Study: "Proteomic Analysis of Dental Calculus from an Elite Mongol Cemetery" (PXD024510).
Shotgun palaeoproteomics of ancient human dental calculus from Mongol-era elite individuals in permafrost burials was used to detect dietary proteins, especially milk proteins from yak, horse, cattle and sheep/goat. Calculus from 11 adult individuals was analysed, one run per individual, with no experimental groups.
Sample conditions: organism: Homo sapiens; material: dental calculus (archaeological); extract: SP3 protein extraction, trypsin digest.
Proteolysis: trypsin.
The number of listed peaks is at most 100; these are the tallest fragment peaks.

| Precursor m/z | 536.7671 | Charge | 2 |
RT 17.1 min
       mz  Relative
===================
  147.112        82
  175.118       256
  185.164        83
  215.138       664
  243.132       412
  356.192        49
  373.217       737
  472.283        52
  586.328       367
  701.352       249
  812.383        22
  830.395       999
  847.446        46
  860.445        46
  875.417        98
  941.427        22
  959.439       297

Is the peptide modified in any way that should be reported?
No, none.

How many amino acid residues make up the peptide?
9 residues.

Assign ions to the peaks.
175.118 is y1; 373.217 is y3; 472.283 is y4; 586.328 is y5; 701.352 is y6; 830.395 is y7; 959.439 is y8; 243.132 is b2; 356.192 is y3-NH3; 812.383 is y7-H2O; 941.427 is y8-H2O; 215.138 is a2

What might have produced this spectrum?
- LEEDNVPTR, near certain